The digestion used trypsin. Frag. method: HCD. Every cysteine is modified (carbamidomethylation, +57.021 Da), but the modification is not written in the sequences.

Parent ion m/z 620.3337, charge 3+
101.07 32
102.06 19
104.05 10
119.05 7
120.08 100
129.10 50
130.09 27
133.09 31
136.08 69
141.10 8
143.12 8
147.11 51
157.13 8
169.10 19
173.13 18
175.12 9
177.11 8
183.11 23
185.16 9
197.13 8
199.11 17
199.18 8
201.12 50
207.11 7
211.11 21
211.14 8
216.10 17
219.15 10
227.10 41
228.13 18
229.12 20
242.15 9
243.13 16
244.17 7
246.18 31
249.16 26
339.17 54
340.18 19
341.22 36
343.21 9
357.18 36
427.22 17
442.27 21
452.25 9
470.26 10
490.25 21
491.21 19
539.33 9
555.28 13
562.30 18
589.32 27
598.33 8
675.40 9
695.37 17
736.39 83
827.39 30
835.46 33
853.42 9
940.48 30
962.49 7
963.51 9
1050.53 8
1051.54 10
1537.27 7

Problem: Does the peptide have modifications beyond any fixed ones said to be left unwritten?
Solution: No modification to report.

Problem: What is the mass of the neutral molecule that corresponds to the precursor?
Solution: Taking the proton mass 1.00728 off the m/z and then multiplying by 3 gives 1857.979 Da.

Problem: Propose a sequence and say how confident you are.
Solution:
* EVQIPELSQVFVEDVK - 0.99

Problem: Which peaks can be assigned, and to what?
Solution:
101.07 → immonium Q
102.06 → a1
120.08 → immonium F
129.10 → y1-H2O
130.09 → y1-NH3
147.11 → y1
199.11 → internal PE-CO
201.12 → a2
211.11 → b2-H2O
211.14 → internal IP
216.10 → internal SQ
227.10 → internal PE
228.13 → internal VQ
229.12 → b2
242.15 → internal QI
243.13 → internal EL
246.18 → y2
339.17 → b3-H2O
340.18 → internal IPE
341.22 → internal VQI
357.18 → b3
427.22 → internal PELS
452.25 → b4-H2O
470.26 → b4
490.25 → y4
491.21 → internal FVED
589.32 → y5
695.37 → y12^2
736.39 → y6
835.46 → y7
963.51 → y8

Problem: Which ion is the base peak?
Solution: The ion at m/z 120.08 is immonium F, corresponding to the immonium ion of phenylalanine.

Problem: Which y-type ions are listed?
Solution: y1, y2, y4, y5, y6, y7, y8 and y12.